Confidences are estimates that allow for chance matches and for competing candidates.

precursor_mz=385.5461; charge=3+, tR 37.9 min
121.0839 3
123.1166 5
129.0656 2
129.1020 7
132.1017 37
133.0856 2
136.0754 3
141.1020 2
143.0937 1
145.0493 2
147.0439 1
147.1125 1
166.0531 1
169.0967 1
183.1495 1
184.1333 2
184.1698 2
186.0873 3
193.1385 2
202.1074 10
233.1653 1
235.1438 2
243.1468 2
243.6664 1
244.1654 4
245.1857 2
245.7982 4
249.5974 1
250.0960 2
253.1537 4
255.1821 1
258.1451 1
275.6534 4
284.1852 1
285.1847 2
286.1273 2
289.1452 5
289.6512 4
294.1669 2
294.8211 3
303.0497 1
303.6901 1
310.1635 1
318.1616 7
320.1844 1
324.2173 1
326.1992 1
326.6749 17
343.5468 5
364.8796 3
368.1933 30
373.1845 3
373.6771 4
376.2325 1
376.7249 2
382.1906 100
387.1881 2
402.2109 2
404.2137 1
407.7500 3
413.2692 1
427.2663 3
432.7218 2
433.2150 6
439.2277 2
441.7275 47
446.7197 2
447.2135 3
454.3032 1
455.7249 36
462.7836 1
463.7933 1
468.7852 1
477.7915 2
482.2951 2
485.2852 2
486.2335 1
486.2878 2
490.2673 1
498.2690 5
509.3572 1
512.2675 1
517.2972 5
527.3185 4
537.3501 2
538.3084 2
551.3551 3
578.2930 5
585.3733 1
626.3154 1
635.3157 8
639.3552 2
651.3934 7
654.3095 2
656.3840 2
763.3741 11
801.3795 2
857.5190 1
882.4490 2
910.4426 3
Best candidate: HRFHGQFLL
Conf.: near certain
Modifications: none
Chemical formula: C55H79N17O11
Matched intensity: 45%
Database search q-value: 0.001
Source protein: FYVE, RhoGEF and PH domain-containing protein 3 (FGD3, Q5JSP0)
Protein's organism: Homo sapiens
Peak identities:
132.1017 y1
245.1857 y2
294.1669 b2
578.2930 b4
289.6512 b4++
635.3157 b5
318.1616 b5++
763.3741 b6
382.1906 b6++
910.4426 b7
455.7249 b7++
512.2675 b8++
373.1845 b6-H2O++
373.6771 b6-NH3++
446.7197 b7-H2O++
447.2135 b7-NH3++
882.4490 a7
186.0873 int GQ

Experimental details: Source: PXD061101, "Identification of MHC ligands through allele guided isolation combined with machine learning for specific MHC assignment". Biological source: Homo sapiens. Experimental condition: strain: LP-1; material: cell line MHC class I immunopeptides; extract: 35% acetonitrile C18 elution. Enzyme field: none; sample not digested. The instrument in this experiment was Q Exactive; ions were fragmented by HCD.